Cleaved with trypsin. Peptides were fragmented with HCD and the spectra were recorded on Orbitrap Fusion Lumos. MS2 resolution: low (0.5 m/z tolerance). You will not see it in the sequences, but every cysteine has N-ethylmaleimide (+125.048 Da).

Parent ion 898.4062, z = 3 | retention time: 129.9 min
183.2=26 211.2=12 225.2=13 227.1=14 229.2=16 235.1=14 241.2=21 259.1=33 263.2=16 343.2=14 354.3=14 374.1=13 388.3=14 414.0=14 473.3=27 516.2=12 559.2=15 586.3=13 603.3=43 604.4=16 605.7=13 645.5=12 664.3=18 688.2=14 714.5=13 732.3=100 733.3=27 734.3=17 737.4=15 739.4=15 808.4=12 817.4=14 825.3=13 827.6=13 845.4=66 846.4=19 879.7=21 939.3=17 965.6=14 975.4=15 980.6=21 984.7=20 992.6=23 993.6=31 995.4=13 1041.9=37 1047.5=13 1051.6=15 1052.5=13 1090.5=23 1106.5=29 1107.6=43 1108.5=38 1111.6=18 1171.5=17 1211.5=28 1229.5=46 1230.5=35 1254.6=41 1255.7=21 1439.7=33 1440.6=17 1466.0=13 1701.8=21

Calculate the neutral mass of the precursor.
Subtract 1.00728 from the m/z and multiply the result by 3: 2692.197 Da.

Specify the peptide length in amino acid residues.
22 amino acid residues.

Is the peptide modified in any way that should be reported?
Yes, the peptide has cyclisation to pyroglutamate on the N-terminus.

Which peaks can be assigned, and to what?
225.2 b2; 259.1 y3²⁺; 354.3 b3; 516.2 y3; 586.3 y4-NH3; 603.3 y4; 604.4 y4 iso1; 664.3 b12²⁺; 714.5 y5-H2O; 732.3 y5; 733.3 y5 iso1; 845.4 y6; 846.4 y6 iso1; 992.6 y7; 1041.9 y17²⁺; 1090.5 y8-NH3; 1107.6 y8; 1108.5 y8 iso1; 1211.5 b11-H2O; 1229.5 b11; 1230.5 b11 iso1; 1254.6 y9; 1255.7 y9 iso1; 1439.7 b13; 1440.6 b13 iso1; 1701.8 b15

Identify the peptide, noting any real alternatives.
[Gln->pyro-Glu]-QLEEEDGSRDSPLFDFIESCLR
Estimated confidence: very strong
Not ruled out: none close

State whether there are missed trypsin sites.
missed=1; after R9.

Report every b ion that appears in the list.
b2, b3, b11, b12, b13 and b15.

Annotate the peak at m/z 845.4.
Peak at m/z 845.4, assigned y6: the last 6 residues (IESCLR), charge 1+.